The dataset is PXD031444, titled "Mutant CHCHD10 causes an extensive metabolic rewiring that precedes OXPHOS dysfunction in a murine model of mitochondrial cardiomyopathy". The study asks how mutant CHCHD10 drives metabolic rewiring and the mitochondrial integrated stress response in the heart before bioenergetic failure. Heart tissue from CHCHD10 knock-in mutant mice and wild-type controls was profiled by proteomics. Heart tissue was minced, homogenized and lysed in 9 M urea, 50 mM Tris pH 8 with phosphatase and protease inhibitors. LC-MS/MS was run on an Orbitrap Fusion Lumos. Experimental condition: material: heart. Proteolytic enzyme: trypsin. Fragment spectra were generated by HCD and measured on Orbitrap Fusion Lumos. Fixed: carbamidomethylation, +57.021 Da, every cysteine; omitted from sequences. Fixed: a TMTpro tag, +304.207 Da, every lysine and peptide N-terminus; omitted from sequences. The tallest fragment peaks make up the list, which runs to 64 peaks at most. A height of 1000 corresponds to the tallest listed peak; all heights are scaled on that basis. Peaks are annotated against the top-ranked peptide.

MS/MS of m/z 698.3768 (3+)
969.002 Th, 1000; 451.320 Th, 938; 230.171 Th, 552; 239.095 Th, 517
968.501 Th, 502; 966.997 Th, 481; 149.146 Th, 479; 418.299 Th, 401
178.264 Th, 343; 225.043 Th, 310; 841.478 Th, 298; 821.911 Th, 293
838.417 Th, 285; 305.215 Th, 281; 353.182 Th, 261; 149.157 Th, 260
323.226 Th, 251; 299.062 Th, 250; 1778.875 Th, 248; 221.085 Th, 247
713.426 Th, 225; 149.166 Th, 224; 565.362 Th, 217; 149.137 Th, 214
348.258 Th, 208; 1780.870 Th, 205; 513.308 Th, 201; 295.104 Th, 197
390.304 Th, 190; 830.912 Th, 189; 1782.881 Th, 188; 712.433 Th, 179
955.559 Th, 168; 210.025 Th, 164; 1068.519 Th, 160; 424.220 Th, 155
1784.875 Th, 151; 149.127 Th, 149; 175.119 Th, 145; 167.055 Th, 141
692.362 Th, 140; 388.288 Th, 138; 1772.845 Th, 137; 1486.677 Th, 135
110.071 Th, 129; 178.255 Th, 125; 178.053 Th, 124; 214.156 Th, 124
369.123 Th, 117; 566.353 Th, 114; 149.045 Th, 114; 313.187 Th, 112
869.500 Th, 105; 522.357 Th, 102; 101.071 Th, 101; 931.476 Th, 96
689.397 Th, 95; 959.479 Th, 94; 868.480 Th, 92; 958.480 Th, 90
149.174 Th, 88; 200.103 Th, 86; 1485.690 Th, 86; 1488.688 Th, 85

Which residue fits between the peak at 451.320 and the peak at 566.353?
Difference 115.033, in line with aspartate (D) (residue mass 115.027).

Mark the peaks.
m/z 451.320: y1 +K
m/z 566.353: y2 +D
m/z 713.426: y3 +F
m/z 869.500: y5 +GV
m/z 513.308: y6^2 +R
m/z 692.362: y9^2 +END
m/z 838.417: y11^2 +YE
m/z 418.299: b1 +I
m/z 1068.519: b6
m/z 821.911: b11^2
m/z 390.304: a1
m/z 305.215: tag ion

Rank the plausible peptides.
IYEENDRGVFDK, very high, 99%

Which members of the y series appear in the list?
y1, y2, y3, y5, y6, y9 and y11.

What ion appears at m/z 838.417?
The peak at m/z 838.417 is assigned to y11^2, which represents the last 11 residues (YEENDRGVFDK), charge 2+.

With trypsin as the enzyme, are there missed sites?
Missed after R7; count 1.